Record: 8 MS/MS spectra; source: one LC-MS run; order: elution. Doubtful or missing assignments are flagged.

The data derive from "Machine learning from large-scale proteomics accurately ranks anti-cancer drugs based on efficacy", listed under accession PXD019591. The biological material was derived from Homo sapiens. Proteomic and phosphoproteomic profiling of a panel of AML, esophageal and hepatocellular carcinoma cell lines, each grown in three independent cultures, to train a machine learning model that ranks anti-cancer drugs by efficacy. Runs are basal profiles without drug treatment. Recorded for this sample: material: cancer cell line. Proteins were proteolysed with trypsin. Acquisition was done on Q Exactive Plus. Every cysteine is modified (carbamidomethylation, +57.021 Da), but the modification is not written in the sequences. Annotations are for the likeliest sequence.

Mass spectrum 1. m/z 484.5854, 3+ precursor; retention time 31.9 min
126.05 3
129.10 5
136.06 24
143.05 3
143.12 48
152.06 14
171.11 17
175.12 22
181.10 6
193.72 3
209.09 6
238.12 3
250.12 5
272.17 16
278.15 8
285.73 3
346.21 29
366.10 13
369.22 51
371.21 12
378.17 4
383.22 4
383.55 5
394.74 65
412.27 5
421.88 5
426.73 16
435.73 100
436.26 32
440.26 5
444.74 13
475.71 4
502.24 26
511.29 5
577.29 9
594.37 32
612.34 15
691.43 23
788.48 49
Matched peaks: none
Assignment: no confident match

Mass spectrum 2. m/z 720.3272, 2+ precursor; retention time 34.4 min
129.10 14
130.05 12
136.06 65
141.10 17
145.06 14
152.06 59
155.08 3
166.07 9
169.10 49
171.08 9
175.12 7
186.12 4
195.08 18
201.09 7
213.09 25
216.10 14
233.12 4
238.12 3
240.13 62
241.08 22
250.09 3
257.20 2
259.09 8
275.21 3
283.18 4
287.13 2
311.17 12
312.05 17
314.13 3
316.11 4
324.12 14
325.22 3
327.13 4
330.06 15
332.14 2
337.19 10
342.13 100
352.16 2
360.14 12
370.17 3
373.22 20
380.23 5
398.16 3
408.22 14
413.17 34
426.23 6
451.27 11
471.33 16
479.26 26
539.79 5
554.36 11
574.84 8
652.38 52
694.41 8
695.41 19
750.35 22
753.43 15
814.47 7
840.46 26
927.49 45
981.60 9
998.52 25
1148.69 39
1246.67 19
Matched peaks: none
Assignment: no peptide assigned

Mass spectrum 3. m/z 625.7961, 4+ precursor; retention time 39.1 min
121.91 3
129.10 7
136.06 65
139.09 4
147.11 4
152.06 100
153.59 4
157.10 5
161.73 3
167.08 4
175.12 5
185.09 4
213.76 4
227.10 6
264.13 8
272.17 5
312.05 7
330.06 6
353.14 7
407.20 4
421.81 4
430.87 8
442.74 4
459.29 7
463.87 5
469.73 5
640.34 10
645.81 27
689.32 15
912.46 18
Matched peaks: none
Assignment: no peptide assigned

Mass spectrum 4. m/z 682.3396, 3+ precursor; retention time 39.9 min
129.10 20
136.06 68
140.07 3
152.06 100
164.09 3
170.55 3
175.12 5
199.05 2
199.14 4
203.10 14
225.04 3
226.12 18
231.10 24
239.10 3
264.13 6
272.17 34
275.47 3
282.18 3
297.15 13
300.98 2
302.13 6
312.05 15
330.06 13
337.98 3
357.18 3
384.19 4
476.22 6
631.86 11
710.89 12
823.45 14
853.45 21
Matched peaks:
175.12  y1 +R
272.17  y2 +P
476.22  y8(2+)
231.10  b2 +TE
302.13  b3 +A
853.45  y8-H3PO4
631.86  y12-H3PO4(2+)
710.89  y14-H3PO4(2+)
823.45  y16-H3PO4(2+)
203.10  a2
282.18  PLA internal
297.15  APQ internal
384.19  PQAS internal
Assignment: TEAPQASPLAKPLQSSS(ph)PR (leaning); else TEAPQASPLAKPLQS(ph)SSPR (doubtful); else TEAPQASPLAKPLQSS(ph)SPR (doubtful)
The site of the modification is ambiguous.

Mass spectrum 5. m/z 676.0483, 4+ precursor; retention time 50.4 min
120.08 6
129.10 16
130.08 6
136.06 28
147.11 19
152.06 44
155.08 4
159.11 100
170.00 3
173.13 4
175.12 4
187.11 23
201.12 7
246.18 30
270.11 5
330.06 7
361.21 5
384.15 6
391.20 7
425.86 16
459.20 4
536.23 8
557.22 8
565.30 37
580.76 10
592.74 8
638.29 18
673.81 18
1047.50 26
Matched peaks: none
Assignment: no peptide assigned

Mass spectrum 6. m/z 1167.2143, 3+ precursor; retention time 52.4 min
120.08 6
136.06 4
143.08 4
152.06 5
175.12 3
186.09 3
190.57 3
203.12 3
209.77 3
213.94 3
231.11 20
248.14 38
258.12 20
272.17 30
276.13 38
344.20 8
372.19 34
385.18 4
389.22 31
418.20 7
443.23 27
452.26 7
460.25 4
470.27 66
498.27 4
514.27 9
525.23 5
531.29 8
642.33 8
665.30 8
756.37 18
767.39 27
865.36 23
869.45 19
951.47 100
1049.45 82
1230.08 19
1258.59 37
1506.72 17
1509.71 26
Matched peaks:
175.12  y1 +R
272.17  y2 +P
470.27  y4 +PT
865.36  y7 +PMS(ph)
1049.45  y9 +PS
525.23  y9(2+)
276.13  b2 +QF
389.22  b3 +I
460.25  b4 +A
531.29  b5 +A
452.26  y4-H2O
767.39  y7-H3PO4
951.47  y9-H3PO4
1230.08  y26-H3PO4(2+)
1258.59  y27-H3PO4(2+)
258.12  b2-H2O
372.19  b3-NH3
443.23  b4-NH3
514.27  b5-NH3
642.33  b6-NH3
756.37  b7-NH3
869.45  b8-NH3
248.14  a2
143.08  AA internal
385.18  AAQN internal
120.08  Imm-F
Assignment: QFIAAQNLGPASGHGTPASSPSSSSLPSPMS(ph)PTPR (fairly confident)

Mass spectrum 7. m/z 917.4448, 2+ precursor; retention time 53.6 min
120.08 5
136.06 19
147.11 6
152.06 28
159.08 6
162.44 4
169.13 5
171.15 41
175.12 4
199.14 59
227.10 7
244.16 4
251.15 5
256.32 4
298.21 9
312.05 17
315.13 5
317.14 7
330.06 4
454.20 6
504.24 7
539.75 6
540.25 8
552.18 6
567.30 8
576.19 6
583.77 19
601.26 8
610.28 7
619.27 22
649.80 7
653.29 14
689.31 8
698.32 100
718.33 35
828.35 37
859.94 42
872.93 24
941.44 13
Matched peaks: none
Assignment: not identified

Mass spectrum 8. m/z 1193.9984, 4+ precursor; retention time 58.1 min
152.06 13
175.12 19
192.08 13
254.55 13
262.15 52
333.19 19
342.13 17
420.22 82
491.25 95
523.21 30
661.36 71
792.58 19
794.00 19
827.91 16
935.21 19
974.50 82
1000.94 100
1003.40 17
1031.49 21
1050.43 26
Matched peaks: none
Assignment: no confident match